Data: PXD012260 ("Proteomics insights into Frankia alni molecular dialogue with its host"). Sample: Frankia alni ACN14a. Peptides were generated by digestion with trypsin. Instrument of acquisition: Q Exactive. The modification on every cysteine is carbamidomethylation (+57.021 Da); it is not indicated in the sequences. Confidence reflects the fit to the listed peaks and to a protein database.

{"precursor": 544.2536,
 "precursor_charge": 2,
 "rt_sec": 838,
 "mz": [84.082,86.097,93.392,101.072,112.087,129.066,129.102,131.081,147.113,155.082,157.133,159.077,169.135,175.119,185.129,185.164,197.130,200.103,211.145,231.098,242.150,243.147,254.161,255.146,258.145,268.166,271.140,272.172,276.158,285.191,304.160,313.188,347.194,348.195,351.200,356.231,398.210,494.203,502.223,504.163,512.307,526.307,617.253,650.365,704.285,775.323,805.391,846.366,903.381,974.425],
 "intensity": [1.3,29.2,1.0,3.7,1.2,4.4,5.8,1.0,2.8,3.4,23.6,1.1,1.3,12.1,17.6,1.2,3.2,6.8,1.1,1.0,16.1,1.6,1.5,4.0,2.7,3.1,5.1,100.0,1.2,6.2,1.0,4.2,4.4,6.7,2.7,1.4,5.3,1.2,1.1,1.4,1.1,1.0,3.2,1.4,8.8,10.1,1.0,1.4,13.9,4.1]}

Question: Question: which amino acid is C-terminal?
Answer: Arginine (R)

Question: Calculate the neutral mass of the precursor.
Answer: The neutral mass is 1086.493 Da, from (m/z − 1.00728) × 2.

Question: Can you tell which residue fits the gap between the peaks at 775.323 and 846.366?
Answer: Between the peaks lies a gap of 71.043, matching alanine (A), for which the residue mass is 71.037.

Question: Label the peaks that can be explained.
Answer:
ion	m/z
y1	175.119
y2	272.172
y4	502.223
y5	617.253
y6	704.285
y7	775.323
y8	846.366
y9	903.381
y10	974.425
b2	185.129
b3	242.150
b4	313.188
y2-H2O	254.161
y2-NH3	255.146
a2	157.133
a4	285.191
int(AG-CO)	101.072
int(AG)	129.066
int(AS-CO)	131.081
int(AS)	159.077
int(AGA)	200.103
int(AGAA)	271.140
imm L/I	86.097
imm R-NH3	112.087

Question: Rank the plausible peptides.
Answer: LAGAASDDDPR
Confidence: 0.99